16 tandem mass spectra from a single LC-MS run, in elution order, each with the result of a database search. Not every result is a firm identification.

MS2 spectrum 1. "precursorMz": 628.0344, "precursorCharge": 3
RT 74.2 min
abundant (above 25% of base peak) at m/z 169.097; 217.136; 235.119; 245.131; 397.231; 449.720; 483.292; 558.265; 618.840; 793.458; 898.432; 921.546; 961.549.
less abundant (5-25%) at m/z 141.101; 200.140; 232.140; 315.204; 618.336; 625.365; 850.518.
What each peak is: y3 +PAK = 315.204, y5 +PA = 483.292, y7 +AA = 625.365, y9 +PA = 793.458, y9++ = 397.231, y11 +PA = 961.549, b10 = 850.518, b11 +A = 921.546, y2-H2O = 200.140
Rank 1: LKVAGAAPAAAPAPAAAPAPAK [90%]
Calculated monoisotopic mass: 1881.0836 Da
Error: -1.2 ppm
Share of listed intensity explained: 38%
From protein: Acetyltransferase component of pyruvate dehydrogenase complex (aceF, Q88QZ6)

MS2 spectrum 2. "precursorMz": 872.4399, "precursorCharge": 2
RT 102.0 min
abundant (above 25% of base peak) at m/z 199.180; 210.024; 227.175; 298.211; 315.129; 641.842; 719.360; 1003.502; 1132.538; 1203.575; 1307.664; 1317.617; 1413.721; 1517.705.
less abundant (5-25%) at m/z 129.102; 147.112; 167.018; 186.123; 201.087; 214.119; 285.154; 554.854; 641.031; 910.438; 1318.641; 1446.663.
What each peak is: y1 +K = 147.112, y6 = 719.360, y9 +GNL = 1003.502, y10 +E = 1132.538, y11 +A = 1203.575, y12 +N = 1317.617, y13 +E = 1446.663, y14 +A = 1517.705, b2 +LL = 227.175, b3 +A = 298.211, y1-H2O = 129.102, a2 = 199.180, internal AE = 201.087, internal GNL = 285.154, internal AEN = 315.129
Rank 1: LLAENAEGNLSEEQVK [99%]
Calculated monoisotopic mass: 1742.8687 Da
Error: -2.0 ppm
Share of listed intensity explained: 68%
From protein: histidine kinase (PP_3761, Q88GG3)

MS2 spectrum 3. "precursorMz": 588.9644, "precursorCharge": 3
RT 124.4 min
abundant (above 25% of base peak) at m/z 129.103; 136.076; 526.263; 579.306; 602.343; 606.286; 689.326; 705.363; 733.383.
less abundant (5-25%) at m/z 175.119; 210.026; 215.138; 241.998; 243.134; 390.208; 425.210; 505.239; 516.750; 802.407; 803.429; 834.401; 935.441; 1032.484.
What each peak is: y1 +R = 175.119, y3 +NT = 390.208, y4 +D = 505.239, y5 +T = 606.286, y6 +V = 705.363, y7 +E = 834.401, y8 +T = 935.441, y9 +P = 1032.484, y9++ = 516.750, b5 = 602.343, b6 +M = 733.383
Rank 1: QRFGLMPTEVTDNTR [90%]
Calculated monoisotopic mass: 1763.8625 Da
Error: +5.0 ppm
Share of listed intensity explained: 56%
From protein: Chemotaxis protein CheW (PP_4332, Q88EX0)

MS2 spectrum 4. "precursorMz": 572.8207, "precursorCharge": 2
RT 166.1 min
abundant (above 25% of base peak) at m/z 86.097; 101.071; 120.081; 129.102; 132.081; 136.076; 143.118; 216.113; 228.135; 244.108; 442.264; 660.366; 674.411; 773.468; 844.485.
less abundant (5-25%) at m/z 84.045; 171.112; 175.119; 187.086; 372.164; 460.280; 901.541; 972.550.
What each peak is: y4 = 460.280, y6 +TL = 674.411, y7 +V = 773.468, y8 +Q = 901.541, b2 +GW = 244.108, b3 +Q = 372.164, y1-H2O = 129.102, y4-H2O = 442.264, a2 = 216.113, internal QV = 228.135, immonium E-H2O = 84.045, immonium L/I = 86.097, immonium Q = 101.071
Rank 1: GWQVTLLEAK [90%]
Calculated monoisotopic mass: 1143.6288 Da
Error: -1.7 ppm
Share of listed intensity explained: 63%
From protein: Tryptophan 2-monooxygenase (PP_4983, Q88D45)

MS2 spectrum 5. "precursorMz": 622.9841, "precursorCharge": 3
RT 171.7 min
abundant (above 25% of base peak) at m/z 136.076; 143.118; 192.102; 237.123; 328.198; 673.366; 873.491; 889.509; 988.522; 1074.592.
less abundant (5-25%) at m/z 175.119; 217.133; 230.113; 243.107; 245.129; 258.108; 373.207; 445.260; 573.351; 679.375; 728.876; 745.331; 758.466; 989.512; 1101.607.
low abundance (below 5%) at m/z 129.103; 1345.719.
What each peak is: y1 +R = 175.119, y4 +LVW = 573.351, y6 +GK = 758.466, y7 +D = 873.491, y8 +D = 988.522, y9 +L = 1101.607, y11 +PF = 1345.719, y11++ = 673.366, y12-H2O++ = 728.876, a2 = 237.123, internal PF-CO = 217.133, internal TQ = 230.113, internal PF = 245.129, internal QE = 258.108, immonium Y = 136.076
Rank 1: YTQEPFLDDGKLVWR [99%]
Calculated monoisotopic mass: 1865.9312 Da
Error: -0.4 ppm
Share of listed intensity explained: 50%
From protein: Phosphogluconate dehydratase (edd, A0AAW5HGA8)

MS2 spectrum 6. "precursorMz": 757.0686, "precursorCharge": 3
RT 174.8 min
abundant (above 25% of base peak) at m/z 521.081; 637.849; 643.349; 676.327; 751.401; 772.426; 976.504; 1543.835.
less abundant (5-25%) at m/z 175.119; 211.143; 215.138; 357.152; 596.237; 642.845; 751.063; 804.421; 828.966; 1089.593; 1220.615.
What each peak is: y1 +R = 175.119, y6 = 676.327, y7 +K = 804.421, y9 +TA = 976.504, y10 +L = 1089.593, y11 +M = 1220.615, y14 +PII = 1543.835, y14++ = 772.426, y15++ +I = 828.966, b5-NH3 = 596.237, p-H2O+++ = 751.063, p-NH3+++ = 751.401, internal IP = 211.143, internal LT = 215.138, internal QNN = 357.152
Rank 1: QQNNQIPIIMLTAKGDELSR [90%]
Calculated monoisotopic mass: 2268.1896 Da
Error: -2.5 ppm
Share of listed intensity explained: 75%
From protein: DNA-binding dual transcriptional regulator OmpR (ompR, Q88R87)

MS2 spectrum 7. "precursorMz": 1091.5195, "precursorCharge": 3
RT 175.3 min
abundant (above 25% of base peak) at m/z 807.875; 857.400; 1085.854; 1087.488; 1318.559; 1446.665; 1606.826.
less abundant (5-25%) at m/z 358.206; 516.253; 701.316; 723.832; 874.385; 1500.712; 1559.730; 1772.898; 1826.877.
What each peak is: y4 = 358.206, y9 = 874.385, y13 = 1318.559, y14 +K = 1446.665, y14++ = 723.832, y15 +I = 1559.730, b4 = 516.253, b9 = 1087.488, b11++ +WQ = 701.316, b12 +V = 1500.712, b13++ +N = 807.875, b14++ +V = 857.400, b15 +I = 1826.877, p-NH3+++ = 1085.854
Rank 1: FRPDAAQWDWQVNVIKSDELNANC[Carbamidomethyl]GPGGK [90%]
Calculated monoisotopic mass: 3271.5469 Da
Error: -3.1 ppm
Share of listed intensity explained: 86%
From protein: Peptidase M48 domain-containing protein (PP_0759, Q88PT9)

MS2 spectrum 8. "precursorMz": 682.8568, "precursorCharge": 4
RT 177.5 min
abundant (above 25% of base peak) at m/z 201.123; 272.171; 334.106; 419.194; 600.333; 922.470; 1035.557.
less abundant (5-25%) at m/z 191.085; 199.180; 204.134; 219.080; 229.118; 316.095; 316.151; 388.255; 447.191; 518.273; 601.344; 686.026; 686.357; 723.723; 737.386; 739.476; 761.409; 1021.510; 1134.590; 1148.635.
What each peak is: y2 +GK = 204.134, y4 +LA = 388.255, y6 +PD = 600.333, y7 +H = 737.386, y9 +NA = 922.470, y10 +I = 1035.557, y10++ = 518.273, y11 +L = 1148.635, y20+++ = 686.026, y21+++ +L = 723.723, y22+++ +L = 761.409, b2 +MS = 219.080, b3 +D = 334.106, b4 +I = 447.191, y12-H2O++ = 601.344, b3-H2O = 316.095, a2 = 191.085, a4 = 419.194, internal LS = 201.123, internal DI = 229.118, internal SDI = 316.151, y20+++ 13C = 686.357
Rank 1: MSDILLSANHADQLALINAHPDLAGK [90%]
Calculated monoisotopic mass: 2727.4014 Da
Error: -1.2 ppm
Share of listed intensity explained: 89%
From protein: 2-oxo-4-hydroxy-4-carboxy-5-ureidoimidazoline decarboxylase (pucL, Q88F12)

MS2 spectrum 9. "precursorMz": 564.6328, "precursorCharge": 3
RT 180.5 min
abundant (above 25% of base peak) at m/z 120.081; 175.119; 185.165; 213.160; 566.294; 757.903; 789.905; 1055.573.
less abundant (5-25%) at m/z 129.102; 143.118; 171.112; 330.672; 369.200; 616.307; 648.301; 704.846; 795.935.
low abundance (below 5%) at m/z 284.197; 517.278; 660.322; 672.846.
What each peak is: y1 +R = 175.119, y8++ = 517.278, y10++ +M[Oxidation]D = 648.301, y11++ +L = 704.846, y13++ +GL = 789.905, b2 +IG = 171.112, b3 +L = 284.197, y10-CH4SO++ = 616.307, y11-CH4SO++ = 672.846, y13-CH4SO++ = 757.903, a2 = 143.118
Rank 1: IGLLM[Oxidation]DMTLRDIER [75%]; IGLLMDM[Oxidation]TLRDIER [15%]
The peaks do not settle the modification site.
From protein: DNA-directed RNA polymerase subunit beta' (rpoC, Q88QP1)

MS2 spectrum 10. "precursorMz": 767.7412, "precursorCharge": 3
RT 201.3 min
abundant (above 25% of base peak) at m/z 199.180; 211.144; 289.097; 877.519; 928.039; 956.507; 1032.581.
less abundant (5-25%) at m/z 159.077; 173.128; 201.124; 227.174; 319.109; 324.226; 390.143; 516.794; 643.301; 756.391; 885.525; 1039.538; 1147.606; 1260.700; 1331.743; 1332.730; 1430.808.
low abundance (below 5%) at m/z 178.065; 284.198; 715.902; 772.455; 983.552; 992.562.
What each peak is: y8 = 885.525, y9 +F = 1032.581, y9++ = 516.794, y10 +D = 1147.606, y11 +L = 1260.700, y12 +A = 1331.743, y13 +V = 1430.808, y13++ = 715.902, y14++ +I = 772.455, y16++ +PL = 877.519, y17++ +T = 928.039, b2 +SA = 159.077, b3 +C[Carbamidomethyl] = 319.109, y18-NH3++ = 983.552, internal LI-CO = 199.180, internal PL = 211.144, internal LI = 227.174, internal IVA = 284.198, internal C[Carbamidomethyl]Q = 289.097, internal C[Carbamidomethyl]QT = 390.143
Rank 1: SAC[Carbamidomethyl]QTPLIVALDFPTREAALK [90%]
Calculated monoisotopic mass: 2300.2199 Da
Error: -7.9 ppm
Share of listed intensity explained: 75%
From protein: Orotidine 5'-phosphate decarboxylase (pyrF, Q88LW2)

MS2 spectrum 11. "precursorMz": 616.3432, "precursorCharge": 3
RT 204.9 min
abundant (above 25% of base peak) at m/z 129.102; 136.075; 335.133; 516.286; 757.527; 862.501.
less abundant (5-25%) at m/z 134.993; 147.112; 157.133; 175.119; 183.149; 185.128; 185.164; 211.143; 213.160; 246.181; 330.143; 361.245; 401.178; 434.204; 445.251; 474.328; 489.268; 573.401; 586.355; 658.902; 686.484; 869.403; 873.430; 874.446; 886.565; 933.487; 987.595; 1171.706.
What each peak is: y1 +K = 147.112, y3 +TL = 361.245, y4 +L = 474.328, y5 +V = 573.401, y6 +L = 686.484, y7 +A = 757.527, y8 +E = 886.565, y9 +T = 987.595, y11 +PS = 1171.706, y11++ = 586.355, b3 +NGY = 335.133, b4 +V = 434.204, y1-H2O = 129.102, internal AL-CO = 157.133, internal AL = 185.128, internal VI-CO = 185.164, internal VI = 213.160, immonium Y = 136.075
Rank 1: NGYVIEPSTEALVLTLK [99%]
Calculated monoisotopic mass: 1846.0088 Da
Error: -0.5 ppm
Share of listed intensity explained: 57%
From protein: Glycosyl transferase (PP_1786, Q88LZ0)

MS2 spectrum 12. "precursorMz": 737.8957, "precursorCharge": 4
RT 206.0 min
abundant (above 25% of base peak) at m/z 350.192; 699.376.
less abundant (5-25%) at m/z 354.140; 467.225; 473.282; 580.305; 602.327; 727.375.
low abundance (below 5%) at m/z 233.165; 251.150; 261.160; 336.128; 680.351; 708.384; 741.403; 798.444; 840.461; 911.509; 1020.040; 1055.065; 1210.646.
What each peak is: y4 = 473.282, y5 +E = 602.327, y6 +P = 699.376, y6++ = 350.192, y7 +V = 798.444, y11 = 1210.646, y20++ = 1055.065, y21+++ +I = 741.403, b3 +TDH = 354.140, b4 +I = 467.225, b5 +L = 580.305, b6 +F = 727.375, b7 +I = 840.461, b8 +A = 911.509, b3-H2O = 336.128, internal LF-CO = 233.165, internal HI = 251.150, internal LF = 261.160
Rank 1: TDHILFIASGAFHLSKPSDLVPELQGR [90%]
Calculated monoisotopic mass: 2947.5556 Da
Error: -0.6 ppm
Share of listed intensity explained: 98%
From protein: ATP-dependent protease ATPase subunit HslU (hslU, Q88D27)

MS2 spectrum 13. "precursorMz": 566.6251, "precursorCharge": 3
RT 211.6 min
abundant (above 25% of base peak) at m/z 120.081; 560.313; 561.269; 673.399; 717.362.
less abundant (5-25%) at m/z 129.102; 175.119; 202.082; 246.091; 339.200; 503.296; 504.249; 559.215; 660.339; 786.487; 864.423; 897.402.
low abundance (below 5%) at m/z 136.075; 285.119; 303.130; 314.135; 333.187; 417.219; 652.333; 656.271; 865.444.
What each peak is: y1 +R = 175.119, y3 +QN = 417.219, y4 +S = 504.249, y5 +G = 561.269, y6 +V = 660.339, y7 +G = 717.362, y8 +F = 864.423, b2 +SN = 202.082, b3 +T = 303.130, b3-H2O = 285.119, immonium F = 120.081
Rank 1: SNTLFSLAFGVGSQNR [99%]
Calculated monoisotopic mass: 1696.8533 Da
Error: +0.1 ppm
Share of listed intensity explained: 52%
From protein: 2,3,4,5-tetrahydropyridine-2,6-dicarboxylate N-succinyltransferase (dapD, Q88MP1)

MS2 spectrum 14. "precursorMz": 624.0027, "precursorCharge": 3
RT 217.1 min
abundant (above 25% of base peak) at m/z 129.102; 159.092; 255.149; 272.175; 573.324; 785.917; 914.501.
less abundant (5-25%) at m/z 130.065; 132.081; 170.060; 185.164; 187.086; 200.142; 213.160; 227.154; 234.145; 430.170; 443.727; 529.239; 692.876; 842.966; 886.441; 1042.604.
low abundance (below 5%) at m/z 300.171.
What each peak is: y2 +SK = 234.145, y5 +PEL = 573.324, y8 +PLM = 914.501, y9 +K = 1042.604, y12++ +DQV = 692.876, y13++ +W = 785.917, b2 +WI = 300.171, y1-H2O = 129.102, a2 = 272.175, internal WDQ = 430.170, internal WDQV = 529.239, immonium W = 159.092
Rank 1: WIWDQVKPLMPELSK [90%]
Calculated monoisotopic mass: 1868.9859 Da
Error: +0.2 ppm
Share of listed intensity explained: 71%
From protein: 6-carboxy-5,6,7,8-tetrahydropterin synthase (queD, Q88KE9)

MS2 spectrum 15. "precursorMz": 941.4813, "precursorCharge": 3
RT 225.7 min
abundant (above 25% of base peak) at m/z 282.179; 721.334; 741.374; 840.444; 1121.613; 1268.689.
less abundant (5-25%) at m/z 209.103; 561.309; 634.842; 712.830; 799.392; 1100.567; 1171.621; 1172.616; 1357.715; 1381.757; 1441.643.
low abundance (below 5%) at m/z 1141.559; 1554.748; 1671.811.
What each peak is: y7 = 741.374, y8 +V = 840.444, y11 +PAI = 1121.613, y11++ = 561.309, y12 +F = 1268.689, y12++ = 634.842, y13 +I = 1381.757, b11 = 1141.559, b14 +DNA = 1441.643, b14++ = 721.334, b15 +I = 1554.748, b14-NH3++ = 712.830, internal HA = 209.103, internal PAI = 282.179
Rank 1: TIHAGEQFSVADNAIFPAIVTASSFTK [60%]

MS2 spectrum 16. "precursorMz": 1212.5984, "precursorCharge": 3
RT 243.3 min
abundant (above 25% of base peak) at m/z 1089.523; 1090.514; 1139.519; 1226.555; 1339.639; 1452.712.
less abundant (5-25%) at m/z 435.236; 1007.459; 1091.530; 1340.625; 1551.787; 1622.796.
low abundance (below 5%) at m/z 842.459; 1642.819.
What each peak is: y10 = 1139.519, y11 +S = 1226.555, y12 +L = 1339.639, y13 +L = 1452.712, y14 +V = 1551.787, y15 +A = 1622.796, b8 = 842.459, b15 = 1642.819
Rank 1: VKTLDDAVQQC[Carbamidomethyl]AELAQAGDAVLLSPAC[Carbamidomethyl]ASLDMFK [60%]

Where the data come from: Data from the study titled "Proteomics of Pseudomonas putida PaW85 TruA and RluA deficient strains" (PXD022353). Organism of origin: Pseudomonas putida KT2440. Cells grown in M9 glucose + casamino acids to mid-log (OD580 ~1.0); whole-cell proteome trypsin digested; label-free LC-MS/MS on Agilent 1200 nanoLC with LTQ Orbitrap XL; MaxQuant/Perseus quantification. Digestion was done with trypsin. MS/MS acquired on LTQ Orbitrap XL.